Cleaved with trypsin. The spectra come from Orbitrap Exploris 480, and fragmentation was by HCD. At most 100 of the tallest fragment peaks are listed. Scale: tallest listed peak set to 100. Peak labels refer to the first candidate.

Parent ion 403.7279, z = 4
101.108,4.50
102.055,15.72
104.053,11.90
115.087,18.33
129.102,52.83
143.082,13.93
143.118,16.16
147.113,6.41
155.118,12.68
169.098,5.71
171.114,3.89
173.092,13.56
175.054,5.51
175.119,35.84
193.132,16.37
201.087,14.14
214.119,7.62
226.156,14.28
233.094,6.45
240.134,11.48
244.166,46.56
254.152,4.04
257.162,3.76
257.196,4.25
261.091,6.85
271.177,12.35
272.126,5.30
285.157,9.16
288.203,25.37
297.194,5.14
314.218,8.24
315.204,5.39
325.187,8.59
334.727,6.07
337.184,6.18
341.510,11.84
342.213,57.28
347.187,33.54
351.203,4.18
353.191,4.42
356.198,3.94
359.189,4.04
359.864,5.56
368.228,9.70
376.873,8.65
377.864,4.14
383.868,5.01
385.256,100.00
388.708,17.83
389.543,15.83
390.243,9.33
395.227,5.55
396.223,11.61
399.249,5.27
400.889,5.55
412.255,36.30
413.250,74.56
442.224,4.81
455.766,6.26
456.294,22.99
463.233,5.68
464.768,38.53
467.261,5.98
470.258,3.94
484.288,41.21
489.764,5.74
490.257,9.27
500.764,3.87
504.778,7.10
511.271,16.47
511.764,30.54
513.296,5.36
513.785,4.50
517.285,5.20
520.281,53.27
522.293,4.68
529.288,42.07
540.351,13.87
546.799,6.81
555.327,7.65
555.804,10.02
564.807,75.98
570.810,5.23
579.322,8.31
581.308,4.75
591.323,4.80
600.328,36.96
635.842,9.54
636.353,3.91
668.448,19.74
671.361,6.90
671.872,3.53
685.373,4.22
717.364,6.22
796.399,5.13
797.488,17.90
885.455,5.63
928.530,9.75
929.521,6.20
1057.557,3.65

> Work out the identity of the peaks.
ion	m/z
y1+ +K	147.113
y2+ +P	244.166
y3+ +A	315.204
y4+ +P	412.255
y5+ +K	540.351
y6+ +K	668.448
y6++	334.727
y7+ +E	797.488
y7++	399.249
y8+ +M	928.530
y8++	464.768
y9+ +E	1057.557
y9++	529.288
y9+++	353.191
y10++ +A	564.807
y10+++	376.873
y11++ +A	600.328
y12++ +A	635.842
y13++ +A	671.361
b3+ +KAA	271.177
b4+ +A	342.213
b5+ +A	413.250
b6+ +A	484.288
b7+ +A	555.327
b12+++	400.889
y1-H2O+	129.102
y2-H2O+	226.156
y3-H2O+	297.194
y4-NH3+	395.227
y7-H2O++	390.243
y8-H2O++	455.766
y9-H2O++	520.281
y10-H2O++	555.804
y11-H2O++	591.323
b3-NH3+	254.152
b4-NH3+	325.187
b5-NH3+	396.223
b6-NH3+	467.261
a1+	101.108
a4+	314.218
a5+	385.256
a6+	456.294
int AA-CO	115.087
int AA	143.082
int PA	169.098
int AE-CO	173.092
int AE	201.087
int AAA	214.119
int EM-CO	233.094
int KK	257.196
int EM	261.091
int AAE	272.126
int AAAA	285.157
immonium E	102.055
immonium M	104.053

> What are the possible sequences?
1. KAAAAAAEMEKKPAPK (99%)

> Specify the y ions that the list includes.
y1, y2, y3, y4, y5, y6, y7, y8, y9, y10, y11, y12 and y13.

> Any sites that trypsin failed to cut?
2 altogether: after K1 and K11.

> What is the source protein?
Molecular chaperone DnaK (CXU09_00410, A0AAP8NNC5), residues 60 to 75 (shared; other genes: 1).

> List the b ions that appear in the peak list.
b3, b4, b5, b6, b7 and b12.